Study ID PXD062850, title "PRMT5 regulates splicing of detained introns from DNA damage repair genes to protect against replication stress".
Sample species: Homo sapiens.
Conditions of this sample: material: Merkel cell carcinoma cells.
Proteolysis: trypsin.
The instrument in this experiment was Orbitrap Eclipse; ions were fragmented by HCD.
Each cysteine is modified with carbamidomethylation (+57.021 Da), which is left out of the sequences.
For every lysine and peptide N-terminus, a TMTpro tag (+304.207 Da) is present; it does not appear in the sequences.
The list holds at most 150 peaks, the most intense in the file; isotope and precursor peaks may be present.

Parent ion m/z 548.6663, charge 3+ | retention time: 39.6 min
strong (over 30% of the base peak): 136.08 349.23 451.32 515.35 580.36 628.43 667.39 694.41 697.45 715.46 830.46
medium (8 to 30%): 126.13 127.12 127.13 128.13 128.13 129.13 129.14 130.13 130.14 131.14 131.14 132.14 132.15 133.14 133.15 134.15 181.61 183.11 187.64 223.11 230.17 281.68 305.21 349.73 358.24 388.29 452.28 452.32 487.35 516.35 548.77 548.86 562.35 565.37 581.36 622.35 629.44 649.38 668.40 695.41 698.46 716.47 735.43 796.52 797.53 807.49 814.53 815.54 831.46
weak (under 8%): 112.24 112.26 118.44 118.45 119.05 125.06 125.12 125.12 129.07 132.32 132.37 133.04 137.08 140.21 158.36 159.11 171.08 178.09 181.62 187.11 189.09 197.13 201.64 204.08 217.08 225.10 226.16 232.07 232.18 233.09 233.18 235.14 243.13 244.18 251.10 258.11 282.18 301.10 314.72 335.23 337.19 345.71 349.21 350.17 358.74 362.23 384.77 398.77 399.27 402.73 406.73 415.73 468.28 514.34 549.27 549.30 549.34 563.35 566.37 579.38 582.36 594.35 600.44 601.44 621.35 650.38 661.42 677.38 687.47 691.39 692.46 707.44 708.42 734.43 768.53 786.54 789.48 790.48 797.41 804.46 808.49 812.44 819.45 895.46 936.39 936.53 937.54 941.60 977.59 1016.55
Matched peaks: y1 (451.32), y1++ (226.16), y2 (580.36), y3 (667.39), y4 (830.46), y4++ (415.73), y6 (1016.55), b2 (515.35), b3 (628.43), b4 (715.46), b5 (814.53), b6 (977.59), y2-H2O (562.35), y2-H2O++ (281.68), y3-H2O (649.38), y4-H2O (812.44), y4-H2O++ (406.73), b4-H2O (697.45), b5-H2O (796.52), a2 (487.35), a3 (600.44), a4 (687.47), a5 (786.54), internal SV-CO (159.11), internal SV (187.11), internal SE-CO (189.09), internal SE (217.08), internal YS-CO (223.11), internal YS-H2O (233.09), internal YS (251.10), internal SVY (350.17), Y immonium (136.08), intact tag (305.21), reporter ion (126.13), reporter ion (127.12), reporter ion (127.13), reporter ion (128.13), reporter ion (128.13), reporter ion (129.13), reporter ion (129.14), reporter ion (130.13), reporter ion (130.14), reporter ion (131.14), reporter ion (131.14), reporter ion (132.14), reporter ion (132.15), reporter ion (133.14), reporter ion (133.15), reporter ion (134.15), Y immonium isotope (137.08), y2-H2O++ isotope (282.18), y1 isotope (452.32), b2 isotope (516.35), y2-H2O isotope (563.35), y2 isotope (581.36), y2 2nd isotope (582.36), a3 isotope (601.44), b3 isotope (629.44), y3-H2O isotope (650.38), y3 isotope (668.40), b4-H2O isotope (698.46), b4 isotope (716.47), b5-H2O isotope (797.53), b5 isotope (815.54), y4 isotope (831.46)
Match: PLISVYSEK
Probability correct: 0.99
PTMs: only the fixed ones
Monoisotopic mass: 1642.9791 Da
Mass error: -1.2 ppm
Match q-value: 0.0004
Species: Homo sapiens
Measured neutral mass: 1642.977 Da
Residues the ladder does not order: P1-L2